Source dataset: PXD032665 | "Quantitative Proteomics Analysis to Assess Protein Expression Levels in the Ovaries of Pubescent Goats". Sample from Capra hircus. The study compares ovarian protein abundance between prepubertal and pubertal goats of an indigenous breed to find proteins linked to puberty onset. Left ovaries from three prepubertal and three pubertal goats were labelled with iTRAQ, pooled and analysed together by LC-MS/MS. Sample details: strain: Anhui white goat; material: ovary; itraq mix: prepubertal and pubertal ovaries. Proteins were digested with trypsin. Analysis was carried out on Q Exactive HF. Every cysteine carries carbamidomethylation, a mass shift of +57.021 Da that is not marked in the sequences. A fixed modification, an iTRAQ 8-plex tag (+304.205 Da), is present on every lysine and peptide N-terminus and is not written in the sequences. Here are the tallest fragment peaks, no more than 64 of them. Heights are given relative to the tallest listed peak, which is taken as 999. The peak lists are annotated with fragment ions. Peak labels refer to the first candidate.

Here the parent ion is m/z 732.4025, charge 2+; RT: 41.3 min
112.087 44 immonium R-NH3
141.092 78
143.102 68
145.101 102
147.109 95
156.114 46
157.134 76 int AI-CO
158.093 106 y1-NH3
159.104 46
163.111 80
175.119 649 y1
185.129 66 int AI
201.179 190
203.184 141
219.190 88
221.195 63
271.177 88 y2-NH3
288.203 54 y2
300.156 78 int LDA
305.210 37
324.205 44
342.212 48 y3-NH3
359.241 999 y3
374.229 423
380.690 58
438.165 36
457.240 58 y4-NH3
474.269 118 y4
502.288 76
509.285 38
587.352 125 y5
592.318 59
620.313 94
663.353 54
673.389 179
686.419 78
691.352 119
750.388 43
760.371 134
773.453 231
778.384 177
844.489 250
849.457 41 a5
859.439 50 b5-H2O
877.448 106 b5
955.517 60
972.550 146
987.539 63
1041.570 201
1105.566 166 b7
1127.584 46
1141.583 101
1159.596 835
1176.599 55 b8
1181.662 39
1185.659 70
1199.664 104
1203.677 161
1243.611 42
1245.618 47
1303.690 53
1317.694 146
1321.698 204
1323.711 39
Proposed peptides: {"DIETNLDAIR": "98%"}
Mods: only the fixed ones
Molecular formula: C55[13C]7H106N17[15N]O22
Theoretical neutral mass: 1462.7934 Da
Backbone bonds with an ion: 5 of 9
Neutral mass: 1462.790 Da
Residues whose order the peaks leave open: D1-N5